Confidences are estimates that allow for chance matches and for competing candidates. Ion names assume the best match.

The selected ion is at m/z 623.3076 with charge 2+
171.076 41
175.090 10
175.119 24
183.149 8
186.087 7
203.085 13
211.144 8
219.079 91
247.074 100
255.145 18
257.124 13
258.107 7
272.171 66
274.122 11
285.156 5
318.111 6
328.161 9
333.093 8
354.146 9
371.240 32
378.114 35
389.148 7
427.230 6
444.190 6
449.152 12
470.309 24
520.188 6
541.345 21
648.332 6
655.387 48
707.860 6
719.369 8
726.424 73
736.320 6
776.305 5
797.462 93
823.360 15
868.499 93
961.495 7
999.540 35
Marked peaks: 175.12 y1 +R, 272.17 y2 +P, 371.24 y3 +V, 470.31 y4 +V, 541.35 y5 +A, 655.39 y6 +N, 726.42 y7 +A, 797.46 y8 +A, 868.50 y9 +A, 999.54 y10 +M, 247.07 b2 +DM, 378.11 b3 +M, 449.15 b4 +A, 520.19 b5 +A, 776.31 b8 +ANA, 255.15 y2-17, 219.08 a2, 175.09 int. MA-28, 186.09 int. AN, 203.09 int. MA, 257.12 int. AAN, 274.12 int. MAA, 285.16 int. NAV, 328.16 int. AAAN
Putative peptide: DMMAAANAVVPR, 99%
Formula: C51H88N16O16S2
Monoisotopic mass: 1244.6006 Da
Matched intensity: 85%
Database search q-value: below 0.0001
Protein: Rhodanese-like domain protein (SPO2945, Q5LPA3)
Protein positions: 7-18
Precursor neutral mass: 1244.601 Da
Order not fixed by the main ion series: D1-M2

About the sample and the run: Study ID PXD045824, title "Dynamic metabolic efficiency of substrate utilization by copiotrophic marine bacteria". The study's record names Alteromonas macleodii and Ruegeria pomeroyi DSS-3. Conditions of this sample: strain: DSS-3; material: cells; medium: glucose + acetate. Digestion enzyme: trypsin. The data come from Orbitrap Fusion.